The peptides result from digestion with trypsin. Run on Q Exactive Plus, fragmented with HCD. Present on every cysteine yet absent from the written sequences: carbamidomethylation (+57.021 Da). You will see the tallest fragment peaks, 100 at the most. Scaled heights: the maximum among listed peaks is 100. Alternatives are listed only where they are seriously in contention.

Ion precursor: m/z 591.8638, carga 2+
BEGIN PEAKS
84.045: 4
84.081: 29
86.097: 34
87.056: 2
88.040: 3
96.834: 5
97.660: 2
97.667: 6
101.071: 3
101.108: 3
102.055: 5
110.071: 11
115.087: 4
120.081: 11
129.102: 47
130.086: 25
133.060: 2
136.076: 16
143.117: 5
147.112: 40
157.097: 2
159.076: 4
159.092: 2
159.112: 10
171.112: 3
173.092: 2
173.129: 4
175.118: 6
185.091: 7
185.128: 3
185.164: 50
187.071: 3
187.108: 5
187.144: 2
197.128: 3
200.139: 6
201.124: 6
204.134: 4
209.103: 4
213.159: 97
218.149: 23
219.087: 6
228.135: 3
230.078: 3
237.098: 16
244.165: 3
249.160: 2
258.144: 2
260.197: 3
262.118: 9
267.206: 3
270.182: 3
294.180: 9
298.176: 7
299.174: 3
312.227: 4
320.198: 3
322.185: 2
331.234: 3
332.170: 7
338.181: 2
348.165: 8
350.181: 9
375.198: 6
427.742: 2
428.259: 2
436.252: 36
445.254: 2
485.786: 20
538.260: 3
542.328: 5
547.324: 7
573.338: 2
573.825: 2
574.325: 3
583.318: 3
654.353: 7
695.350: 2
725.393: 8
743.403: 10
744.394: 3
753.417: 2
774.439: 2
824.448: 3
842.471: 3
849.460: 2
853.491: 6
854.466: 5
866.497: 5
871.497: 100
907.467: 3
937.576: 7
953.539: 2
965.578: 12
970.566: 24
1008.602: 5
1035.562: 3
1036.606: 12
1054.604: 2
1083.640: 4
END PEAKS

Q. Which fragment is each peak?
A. y1 +K 147.112 | y2 +A 218.149 | y7 774.439 | y8 +P 871.497 | y8^2+ 436.252 | y9 +V 970.566 | y9^2+ 485.786 | y10 +L 1083.640 | y10^2+ 542.328 | b2 +VL 213.159 | b3 +V 312.227 | b9 965.578 | b10 +A 1036.606 | y1-H2O 129.102 | y1-NH3 130.086 | y2-H2O 200.139 | y2-NH3 201.124 | y8-H2O 853.491 | y8-NH3 854.466 | y8-NH3^2+ 427.742 | y9-NH3 953.539 | a2 185.164 | a9 937.576 | AV-CO internal 143.117 | AV internal 171.112 | VP internal 197.128 | VPT internal 298.176 | PTREAV internal 654.353 | Imm-E-H2O 84.045 | Imm-K-NH3 84.081 | Imm-L/I 86.097 | Imm-K 101.108 | Imm-E 102.055

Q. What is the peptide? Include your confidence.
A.
1) VLVPTREAVAK (99%)

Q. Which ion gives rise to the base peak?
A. m/z 871.497, ion y8, the last 8 residues (PTREAVAK), charge 1+.

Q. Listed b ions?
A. b2, b3, b9 and b10.

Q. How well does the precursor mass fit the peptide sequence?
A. Expected m/z 591.8639; deviation -0.1 ppm.

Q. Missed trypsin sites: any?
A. Number missed: 1, directly after R6.